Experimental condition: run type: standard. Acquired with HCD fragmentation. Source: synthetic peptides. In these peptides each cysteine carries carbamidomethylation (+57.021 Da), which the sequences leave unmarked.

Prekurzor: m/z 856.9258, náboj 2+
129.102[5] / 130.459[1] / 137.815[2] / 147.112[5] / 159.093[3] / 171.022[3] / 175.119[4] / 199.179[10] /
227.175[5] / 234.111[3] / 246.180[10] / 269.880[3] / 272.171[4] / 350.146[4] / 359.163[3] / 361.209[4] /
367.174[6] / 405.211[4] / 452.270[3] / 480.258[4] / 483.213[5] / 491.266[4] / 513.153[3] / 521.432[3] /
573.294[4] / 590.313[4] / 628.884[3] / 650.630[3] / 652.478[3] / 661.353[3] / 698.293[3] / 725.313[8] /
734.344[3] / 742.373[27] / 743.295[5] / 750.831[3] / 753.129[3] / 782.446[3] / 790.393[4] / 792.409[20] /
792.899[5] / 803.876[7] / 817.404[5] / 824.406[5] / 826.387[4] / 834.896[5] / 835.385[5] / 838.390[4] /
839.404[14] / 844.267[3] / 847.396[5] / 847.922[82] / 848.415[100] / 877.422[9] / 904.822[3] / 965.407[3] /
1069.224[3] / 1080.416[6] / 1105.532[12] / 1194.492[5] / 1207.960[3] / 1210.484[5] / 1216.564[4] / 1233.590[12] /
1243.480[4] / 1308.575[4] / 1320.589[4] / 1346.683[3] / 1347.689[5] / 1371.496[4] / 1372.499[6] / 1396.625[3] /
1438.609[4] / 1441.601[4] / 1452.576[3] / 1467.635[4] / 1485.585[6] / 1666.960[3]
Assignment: QTHLQDLSEATQDVK
Probability: 0.99
Competing matches: -
Mods: none
Monoisotopic mass: 1711.8377 Da
Error: -0.4 ppm
Intensity explained: 55%
Observed mass: 1711.837 Da
Interpreted peaks: 848.415: precursor-NH3^2; 847.922: precursor-H2O^2; 742.373: y13^2; 1105.532: y10; 1233.590: y11; 246.180: y2; 877.422: y8; 367.174: b3; 147.112: y1; 129.102: y1-H2O; 792.899: y14^2; 1347.689: y12 iso1; 1216.564: y11-NH3; 790.393: y7; 590.313: y5; 361.209: y3; 350.146: b3-NH3; 480.258: b4; 573.294: y5-NH3; 661.353: y6; 734.344: b13^2; 1346.683: y12